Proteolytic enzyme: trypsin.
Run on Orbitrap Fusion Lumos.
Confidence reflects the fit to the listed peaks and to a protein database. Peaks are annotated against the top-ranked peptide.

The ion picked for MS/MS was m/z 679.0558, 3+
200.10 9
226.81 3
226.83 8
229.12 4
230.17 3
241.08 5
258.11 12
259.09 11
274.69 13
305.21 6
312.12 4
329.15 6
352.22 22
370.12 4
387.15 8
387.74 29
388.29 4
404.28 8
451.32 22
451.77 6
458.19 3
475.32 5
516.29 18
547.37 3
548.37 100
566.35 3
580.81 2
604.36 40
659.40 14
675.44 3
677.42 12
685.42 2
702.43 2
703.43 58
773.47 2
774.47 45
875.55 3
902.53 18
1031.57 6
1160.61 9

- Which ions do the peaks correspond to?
  int(AQ) at 200.10, int(EV) at 229.12, int(EE-H2O) at 241.08, int(QE) at 258.11, int(EE) at 259.09, y2 2+ at 274.69, cleaved tag at 305.21, int(AQE) at 329.15, int(QEE) at 387.15, b1 at 404.28, y1 at 451.32, int(AQEE) at 458.19, b2 at 475.32, y2 at 548.37, b3 at 604.36, y3-H2O at 659.40, a4 at 675.44, y3 at 677.42, b4-H2O at 685.42, b4 at 703.43, b5 at 774.47, y5 at 875.55, b6 at 902.53, b7 at 1031.57, b8 at 1160.61

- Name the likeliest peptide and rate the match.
  [TMTpro]-VAEVAQEEVVEPK[TMTpro]
Confidence in the match: confident, 99%
Could also be: none close

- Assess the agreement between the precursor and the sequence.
  The calculated m/z comes out at 679.0571, for an error of -1.9 ppm.

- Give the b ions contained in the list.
  b1, b2, b3, b4, b5, b6, b7 and b8.